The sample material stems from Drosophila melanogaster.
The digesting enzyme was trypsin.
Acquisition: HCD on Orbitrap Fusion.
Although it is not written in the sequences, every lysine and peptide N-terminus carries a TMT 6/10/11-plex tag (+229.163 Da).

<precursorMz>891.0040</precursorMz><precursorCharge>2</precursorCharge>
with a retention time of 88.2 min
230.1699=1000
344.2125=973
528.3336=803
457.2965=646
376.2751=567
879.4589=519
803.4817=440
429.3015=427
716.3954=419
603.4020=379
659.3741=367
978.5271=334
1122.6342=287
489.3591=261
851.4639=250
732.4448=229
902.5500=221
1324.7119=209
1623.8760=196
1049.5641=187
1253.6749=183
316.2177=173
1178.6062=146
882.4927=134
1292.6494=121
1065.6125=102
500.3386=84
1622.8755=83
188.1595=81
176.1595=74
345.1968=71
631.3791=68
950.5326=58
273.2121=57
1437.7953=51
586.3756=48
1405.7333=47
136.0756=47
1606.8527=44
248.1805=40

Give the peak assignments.
cleaved tag at 230.17, b1 at 344.21, b3 at 528.33, b2 at 457.30, y1 at 376.28, b6 at 879.46, y5 at 803.48, a2 at 429.30, b5 at 716.40, y3 at 603.40, b4 at 659.37, b7 at 978.53, y8 at 1122.63, y2 at 489.36, a6 at 851.46, y4 at 732.44, y6 at 902.55, y10 at 1324.71, b8 at 1049.56, y9 at 1253.67, a1 at 316.22, b9 at 1178.61, prec-NH3++ at 882.49, b10 at 1292.65, y7 at 1065.61, a3 at 500.34, a4 at 631.38, a7 at 950.53, y11 at 1437.80, y3-NH3 at 586.38, b11 at 1405.73, imm Y at 136.08

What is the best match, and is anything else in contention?
NIAMGYVAENLK
Posterior probability: 0.99

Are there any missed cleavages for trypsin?
No.

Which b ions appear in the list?
b1, b2, b3, b4, b5, b6, b7, b8, b9, b10 and b11.

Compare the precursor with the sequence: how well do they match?
Error in ppm: -1.4 (calculated m/z 891.0052).